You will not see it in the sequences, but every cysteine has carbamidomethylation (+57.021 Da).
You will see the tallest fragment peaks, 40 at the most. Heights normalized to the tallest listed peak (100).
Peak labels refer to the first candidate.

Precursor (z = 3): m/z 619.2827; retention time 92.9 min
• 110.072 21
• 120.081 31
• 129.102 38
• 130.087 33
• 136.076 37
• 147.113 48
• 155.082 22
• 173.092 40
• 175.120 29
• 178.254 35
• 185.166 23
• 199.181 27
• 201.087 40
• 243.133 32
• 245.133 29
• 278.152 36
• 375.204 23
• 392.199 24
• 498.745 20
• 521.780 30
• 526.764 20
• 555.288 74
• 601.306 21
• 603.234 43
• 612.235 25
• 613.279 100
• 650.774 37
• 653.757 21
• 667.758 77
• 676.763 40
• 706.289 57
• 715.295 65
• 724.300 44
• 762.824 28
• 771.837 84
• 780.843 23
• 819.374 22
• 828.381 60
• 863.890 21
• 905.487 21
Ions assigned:
129.102 → y1-H2O+
130.087 → y1-NH3+
147.113 → y1+
173.092 → a2+
201.087 → b2+
243.133 → IE internal
245.133 → LM internal
278.152 → y2+
613.279 → prec-H2O+++
650.774 → y12++
706.289 → y13-H2O++
715.295 → y13++
771.837 → y14++
819.374 → y15-H2O++
828.381 → y15++
863.890 → y16++
Ranking:
1. EALIEAAAEGDDELLMK + a calcium ion in place of two protons (+37.947 Da) (site open) [40%]
Precursor neutral mass: 1854.826 Da

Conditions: The sample originates from Moorella thermoacetica ATCC 39073. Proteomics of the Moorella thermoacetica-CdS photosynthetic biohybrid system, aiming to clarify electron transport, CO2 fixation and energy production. Experimental condition: strain: ATCC 39073. Proteolytic enzyme: trypsin. Instrument: Orbitrap Fusion Lumos; fragmentation: HCD.